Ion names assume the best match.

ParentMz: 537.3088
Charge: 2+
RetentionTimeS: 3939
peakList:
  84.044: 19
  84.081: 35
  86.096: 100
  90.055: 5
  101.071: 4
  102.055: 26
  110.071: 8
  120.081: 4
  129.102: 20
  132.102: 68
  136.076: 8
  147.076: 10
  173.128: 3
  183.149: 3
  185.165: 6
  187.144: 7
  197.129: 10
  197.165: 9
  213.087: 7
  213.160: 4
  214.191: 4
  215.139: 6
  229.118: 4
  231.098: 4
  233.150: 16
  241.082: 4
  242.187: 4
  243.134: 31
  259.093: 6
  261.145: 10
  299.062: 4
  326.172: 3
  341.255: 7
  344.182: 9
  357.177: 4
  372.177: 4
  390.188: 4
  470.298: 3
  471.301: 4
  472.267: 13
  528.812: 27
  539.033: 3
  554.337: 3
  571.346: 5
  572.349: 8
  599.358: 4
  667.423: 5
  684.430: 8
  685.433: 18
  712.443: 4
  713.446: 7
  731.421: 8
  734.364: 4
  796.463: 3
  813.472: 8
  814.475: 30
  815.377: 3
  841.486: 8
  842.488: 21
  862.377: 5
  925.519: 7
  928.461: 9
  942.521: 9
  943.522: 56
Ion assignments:
132.102,y1 +L
261.145,y2 +E
390.188,y3 +E
242.187,b2 +KI
341.255,b3 +V
470.298,b4 +E
571.346,b5 +T
684.430,b6 +I
813.472,b7 +E
942.521,b8 +E
243.134,y2-H2O
372.177,y3-H2O
214.191,a2
326.172,internal ETI-H2O
344.182,internal ETI
84.044,immonium E-H2O
84.081,immonium K-NH3
86.096,immonium L/I
102.055,immonium E
Plausible peptides:
1. KIVETIEEL	99%
Chemical formula: C48H84N10O17
Theoretical neutral mass: 1072.6016 Da
Intensity explained: 47%
Cleavages seen: 7 of 8
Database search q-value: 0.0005
Organism: Homo sapiens
Measured neutral mass: 1072.603 Da
Residues whose order the peaks leave open: K1-I2

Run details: The analysed material came from Homo sapiens. No enzymatic digestion preceded the measurement of these peptides. MS instrument: Orbitrap Fusion | fragmentation: HCD.